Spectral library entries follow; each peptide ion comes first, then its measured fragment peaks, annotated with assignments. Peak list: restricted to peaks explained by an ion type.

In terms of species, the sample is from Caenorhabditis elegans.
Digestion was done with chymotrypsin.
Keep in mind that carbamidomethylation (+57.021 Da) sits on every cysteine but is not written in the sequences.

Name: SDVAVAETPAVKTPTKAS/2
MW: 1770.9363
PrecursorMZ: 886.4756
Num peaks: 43
143.12 5 internal-VA-CO
169.10 7 internal-PA
171.11 17 internal-VA
201.09 7 internal-AE
203.07 12 b2
230.15 6 internal-KT
242.15 5 internal-AVA
268.17 13 internal-PAV
270.15 7 internal-TPA
270.18 5 internal-VAV
274.14 7 a3
284.12 7 b3-H2O
302.14 100 b3
305.18 6 y3
327.20 11 internal-KTP
345.18 7 a4
355.16 13 b4-H2O
369.21 6 internal-TPAV
373.17 71 b4
396.26 13 internal-PAVK
398.24 7 internal-PTKA
399.19 5 internal-AETP
428.25 8 internal-KTPT
444.25 10 a5
454.23 9 b5-H2O
472.24 21 b5
497.31 23 internal-PAVKT
503.28 31 y5
543.28 10 b6
604.33 17 y6
727.40 9 y15-NH3++
732.43 15 y7
798.44 19 b16++
831.50 5 y8
981.58 8 y10-H2O
999.58 53 y10
1100.63 18 y11
1211.66 6 y12-H2O
1229.68 13 y12
1282.70 6 y13-H2O
1300.71 48 y13
1399.78 12 y14
1470.82 5 y15
Confidence: 0.99